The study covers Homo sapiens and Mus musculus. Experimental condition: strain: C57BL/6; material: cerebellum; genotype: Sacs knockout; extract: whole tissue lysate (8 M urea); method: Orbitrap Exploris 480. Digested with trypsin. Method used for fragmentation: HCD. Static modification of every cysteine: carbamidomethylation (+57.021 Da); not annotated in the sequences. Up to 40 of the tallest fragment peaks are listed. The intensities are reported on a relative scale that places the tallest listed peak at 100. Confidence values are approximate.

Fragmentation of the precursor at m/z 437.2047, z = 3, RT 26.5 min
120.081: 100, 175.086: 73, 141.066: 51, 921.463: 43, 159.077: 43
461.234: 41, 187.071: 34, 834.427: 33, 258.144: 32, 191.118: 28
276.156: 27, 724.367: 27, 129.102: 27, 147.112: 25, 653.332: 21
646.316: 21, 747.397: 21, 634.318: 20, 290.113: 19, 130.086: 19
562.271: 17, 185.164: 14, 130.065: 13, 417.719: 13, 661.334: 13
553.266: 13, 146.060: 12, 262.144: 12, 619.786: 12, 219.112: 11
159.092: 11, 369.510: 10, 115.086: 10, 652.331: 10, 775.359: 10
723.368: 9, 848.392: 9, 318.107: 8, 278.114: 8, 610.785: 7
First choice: ADW(+15.99)SSLSRDEK
Est. probability: 0.90
Alternatives: none
Mods: oxidation on W3; Elemental formula: C54H84N16O22; Theoretical neutral mass: 1308.5946 Da; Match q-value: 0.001; Source protein: Cytochrome c oxidase subunit 4 isoform 1, mitochondrial (Cox4i1, P19783); Measured neutral mass: 1308.592 Da
Assigned peaks:
| m/z | ion |
|---|---|
| 129.102 | y1-H2O+ |
| 130.065 | y2-NH3++ |
| 130.086 | y1-NH3+ |
| 147.112 | y1+ |
| 159.077 | a2+ |
| 159.092 | Imm-W |
| 187.071 | b2+ |
| 258.144 | y2-H2O+ |
| 276.156 | y2+ |
| 290.113 | internal W(+15.99)S |
| 318.107 | internal DW(+15.99) |
| 417.719 | y7++ |
| 461.234 | y8++ |
| 553.266 | y9-H2O++ |
| 562.271 | y9++ |
| 610.785 | y10-H2O++ |
| 619.786 | y10++ |
| 634.318 | y5+ |
| 747.397 | y6+ |
| 834.427 | y7+ |
| 921.463 | y8+ |